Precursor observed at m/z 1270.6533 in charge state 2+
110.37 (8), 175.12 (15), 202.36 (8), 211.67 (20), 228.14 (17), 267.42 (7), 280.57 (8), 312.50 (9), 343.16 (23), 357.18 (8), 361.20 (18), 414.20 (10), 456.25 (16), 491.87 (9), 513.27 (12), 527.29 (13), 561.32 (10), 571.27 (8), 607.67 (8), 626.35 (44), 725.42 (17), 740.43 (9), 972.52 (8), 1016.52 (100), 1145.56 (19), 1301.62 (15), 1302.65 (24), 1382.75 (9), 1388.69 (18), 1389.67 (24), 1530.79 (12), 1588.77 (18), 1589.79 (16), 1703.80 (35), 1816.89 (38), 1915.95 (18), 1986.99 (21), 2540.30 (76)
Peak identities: 175.12 -> y1 +R | 361.20 -> y2 +W | 561.32 -> y4 +TV | 1016.52 -> y8 | 1145.56 -> y9 +E | 1388.69 -> y12 +SGV | 456.25 -> b5 | 626.35 -> b7 +VA | 725.42 -> b8 +V | 2540.30 -> parent | 228.14 -> int GAV | 343.16 -> int DGAV | 357.18 -> int LDGA
Best candidate: VLDGAVAVLDAQSGVEPQTETVWR
Confidence in the match: probable, 90%
Modified residues: none
Calculated mass: 2539.2918 Da
Intensity explained: 51%
Protein match: Elongation factor G (fusA, P80868)
Residues: 98-121
Species: Bacillus subtilis
Measured neutral mass: 2539.292 Da

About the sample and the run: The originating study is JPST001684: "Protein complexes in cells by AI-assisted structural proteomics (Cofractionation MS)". Derived from Bacillus subtilis subsp. subtilis str. 168. The peptides result from digestion with trypsin. Instrument = Q Exactive.